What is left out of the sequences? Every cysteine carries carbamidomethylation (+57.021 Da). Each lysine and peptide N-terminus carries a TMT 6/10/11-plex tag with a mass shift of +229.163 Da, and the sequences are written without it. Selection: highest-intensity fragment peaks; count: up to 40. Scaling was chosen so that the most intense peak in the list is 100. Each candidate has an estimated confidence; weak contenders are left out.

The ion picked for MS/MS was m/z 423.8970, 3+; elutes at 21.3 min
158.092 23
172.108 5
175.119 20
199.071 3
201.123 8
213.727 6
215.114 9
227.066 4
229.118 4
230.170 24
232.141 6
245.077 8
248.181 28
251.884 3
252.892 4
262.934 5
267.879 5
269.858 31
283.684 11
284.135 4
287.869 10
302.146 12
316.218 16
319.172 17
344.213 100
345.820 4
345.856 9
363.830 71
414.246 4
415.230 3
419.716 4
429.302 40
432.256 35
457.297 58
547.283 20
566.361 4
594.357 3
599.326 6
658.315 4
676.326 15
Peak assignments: 175.119 -> y1 +R; 232.141 -> y2 +G; 319.172 -> y3 +S; 432.256 -> y4 +L; 547.283 -> y5 +D; 676.326 -> y6 +E; 344.213 -> b1 +N; 457.297 -> b2 +L; 594.357 -> b3 +H; 419.716 -> b5 2+ +ED; 158.092 -> y1-NH3; 215.114 -> y2-NH3; 302.146 -> y3-NH3; 414.246 -> y4-H2O; 415.230 -> y4-NH3; 658.315 -> y6-H2O; 316.218 -> a1; 429.302 -> a2; 566.361 -> a3; 201.123 -> LS internal; 227.066 -> ED-H2O internal; 229.118 -> DL internal; 245.077 -> ED internal; 230.170 -> intact tag
Call: NLHEDLSGR
Certainty: 99%
Molecular formula: C50[13C]4H89N16[15N]O18
Share of listed intensity explained: 68%
Backbone bonds with an ion: 8 of 8
Protein: Protein phosphatase 1 regulatory subunit 21 (Ppp1r21, Q3TDD9)
Protein's organism: Mus musculus
Neutral mass: 1268.669 Da
Order not fixed by the main ion series: none

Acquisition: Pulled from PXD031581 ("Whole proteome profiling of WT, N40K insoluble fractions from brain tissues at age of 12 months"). The sample comes from Mus musculus. The sample: run type: fraction series; material: hippocampus; time: 12 months of age; extract: RIPA-insoluble fraction (8 M urea, 2% SDS); tmt mix: wild type and N40K transgenic; fraction: 30. Digested with trypsin. Spectra from Q Exactive HF, fragmentation method HCD.